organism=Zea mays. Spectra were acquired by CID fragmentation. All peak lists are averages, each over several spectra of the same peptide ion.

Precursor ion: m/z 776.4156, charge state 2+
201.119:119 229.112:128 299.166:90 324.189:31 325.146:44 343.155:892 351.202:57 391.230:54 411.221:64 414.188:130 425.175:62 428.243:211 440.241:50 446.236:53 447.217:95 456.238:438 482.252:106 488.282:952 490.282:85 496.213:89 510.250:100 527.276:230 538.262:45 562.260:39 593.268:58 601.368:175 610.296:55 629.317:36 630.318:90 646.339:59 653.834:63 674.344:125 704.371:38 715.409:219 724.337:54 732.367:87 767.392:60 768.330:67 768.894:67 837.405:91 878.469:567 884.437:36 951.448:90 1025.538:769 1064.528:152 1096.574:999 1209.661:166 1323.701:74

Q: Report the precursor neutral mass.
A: 1550.817 Da; that is (m/z − 1.00728) times 2.

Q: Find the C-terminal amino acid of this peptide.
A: K (lysine).

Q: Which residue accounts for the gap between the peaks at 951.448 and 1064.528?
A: Delta = 113.080; match: leucine or isoleucine (L/I) (residue mass 113.084).

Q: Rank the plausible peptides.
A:
1) DINIAFYNIPMLK (prob. 0.99)

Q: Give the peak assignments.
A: 201.119 a2, 229.112 b2, 299.166 int NIA, 325.146 b3-H2O, 343.155 b3, 391.230 y3, 425.175 int FYN, 428.243 a4, 446.236 int NIAF, 456.238 b4, 488.282 y4, 496.213 int AFYN, 510.250 b5-NH3, 527.276 b5, 538.262 int FYNI, 601.368 y5, 653.834 y11-NH3++, 674.344 b6, 715.409 y6, 837.405 b7, 878.469 y7, 951.448 b8, 1025.538 y8, 1064.528 b9, 1096.574 y9, 1209.661 y10, 1323.701 y11

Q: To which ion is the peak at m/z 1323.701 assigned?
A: The peak at m/z 1323.701 comes from y11, that is, the last 11 residues (NIAFYNIPMLK), charge 1+.